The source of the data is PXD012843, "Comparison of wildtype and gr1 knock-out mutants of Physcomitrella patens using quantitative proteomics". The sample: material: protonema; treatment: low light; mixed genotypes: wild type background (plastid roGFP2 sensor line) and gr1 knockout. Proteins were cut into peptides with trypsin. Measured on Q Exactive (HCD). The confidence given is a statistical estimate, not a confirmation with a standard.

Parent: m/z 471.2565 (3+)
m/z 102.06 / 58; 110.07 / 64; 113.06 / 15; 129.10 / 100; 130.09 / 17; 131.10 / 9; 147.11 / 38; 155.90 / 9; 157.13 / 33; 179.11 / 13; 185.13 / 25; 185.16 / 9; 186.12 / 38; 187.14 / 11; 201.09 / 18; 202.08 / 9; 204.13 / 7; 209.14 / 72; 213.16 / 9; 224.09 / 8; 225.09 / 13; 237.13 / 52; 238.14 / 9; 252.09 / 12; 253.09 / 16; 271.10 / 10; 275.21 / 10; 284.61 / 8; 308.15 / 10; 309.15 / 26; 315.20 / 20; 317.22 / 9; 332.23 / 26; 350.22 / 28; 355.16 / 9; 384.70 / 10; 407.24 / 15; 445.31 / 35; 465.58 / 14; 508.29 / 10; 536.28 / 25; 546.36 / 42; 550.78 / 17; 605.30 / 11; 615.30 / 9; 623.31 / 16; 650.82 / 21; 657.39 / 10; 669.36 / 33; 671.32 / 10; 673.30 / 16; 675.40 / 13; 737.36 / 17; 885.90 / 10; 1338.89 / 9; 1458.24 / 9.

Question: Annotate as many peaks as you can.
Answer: 147.11 is y1 +K, 275.21 is y2 +K, 332.23 is y3 +G, 445.31 is y4 +I, 546.36 is y5 +T, 675.40 is y6 +E, 237.13 is b2 +HV, 350.22 is b3 +I, 407.24 is b4 +G, 536.28 is b5 +E, 623.31 is b6 +S, 737.36 is b7 +N, 129.10 is y1-H2O, 130.09 is y1-NH3, 315.20 is y3-NH3, 657.39 is y6-H2O, 605.30 is b6-H2O, 209.14 is a2, 508.29 is a5, 465.58 is parent-NH3(3+), 185.16 is int. VI-CO, 186.12 is int. GK, 202.08 is int. SN, 213.16 is int. VI, 102.06 is E immonium, 110.07 is H immonium

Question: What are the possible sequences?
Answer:
1. HVIGESNETIGKK (0.99)

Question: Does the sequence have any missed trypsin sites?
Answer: Cleavage did not occur after K12; the total is 1.